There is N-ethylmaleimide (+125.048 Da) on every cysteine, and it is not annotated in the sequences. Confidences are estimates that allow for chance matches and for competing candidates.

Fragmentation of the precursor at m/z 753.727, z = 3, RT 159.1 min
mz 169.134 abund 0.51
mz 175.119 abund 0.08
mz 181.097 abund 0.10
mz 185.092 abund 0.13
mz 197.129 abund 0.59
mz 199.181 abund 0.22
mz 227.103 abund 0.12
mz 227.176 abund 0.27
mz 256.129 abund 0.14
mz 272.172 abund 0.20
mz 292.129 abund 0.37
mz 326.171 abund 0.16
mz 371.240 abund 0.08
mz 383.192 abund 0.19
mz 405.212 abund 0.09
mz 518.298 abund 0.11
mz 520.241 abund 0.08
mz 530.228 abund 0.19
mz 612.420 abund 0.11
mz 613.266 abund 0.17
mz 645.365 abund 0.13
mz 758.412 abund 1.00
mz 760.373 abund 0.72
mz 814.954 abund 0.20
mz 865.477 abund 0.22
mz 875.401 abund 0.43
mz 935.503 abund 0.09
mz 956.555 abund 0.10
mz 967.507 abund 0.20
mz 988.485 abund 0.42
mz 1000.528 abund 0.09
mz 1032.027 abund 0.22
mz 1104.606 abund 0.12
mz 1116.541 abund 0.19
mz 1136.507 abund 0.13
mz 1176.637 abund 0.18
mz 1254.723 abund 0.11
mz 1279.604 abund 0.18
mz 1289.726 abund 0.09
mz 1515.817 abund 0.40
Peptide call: [+26.0157]-VAEGM[+15.9949]TLPELGYTQDKIVPR, probability 0.85
Cleavages seen: 13 of 19
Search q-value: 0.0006
Protein's organism: Drosophila melanogaster
Residues whose order the peaks leave open: V1-A2, P8-E9, G11-Y12, T13-D15, K16-I17
Peak identities: 169.134 [a2], 175.119 [y1], 197.129 [b2], 227.103 [internal-PE], 272.172 [y2], 326.171 [b3], 371.240 [y3], 383.192 [b4], 530.228 [b5], 612.420 [y5], 613.266 [b6-H2O], 645.365 [y11(2+)], 758.412 [y13(2+)], 814.954 [y14(2+)], 865.477 [y15(2+)], 935.503 [y17-CH4SO(2+)], 956.555 [y8], 967.507 [y17(2+)], 1032.027 [y18(2+)], 1176.637 [y10], 1289.726 [y11], 1515.817 [y13]

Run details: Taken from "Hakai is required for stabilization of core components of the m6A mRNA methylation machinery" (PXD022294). Source organism: Drosophila melanogaster. Experimental condition: strain: S2R+; material: cells; genotype: control knockdown (lacZ dsRNA). Digestion of the proteins employed trypsin. Spectra were acquired by HCD fragmentation; the instrument was Q Exactive Plus.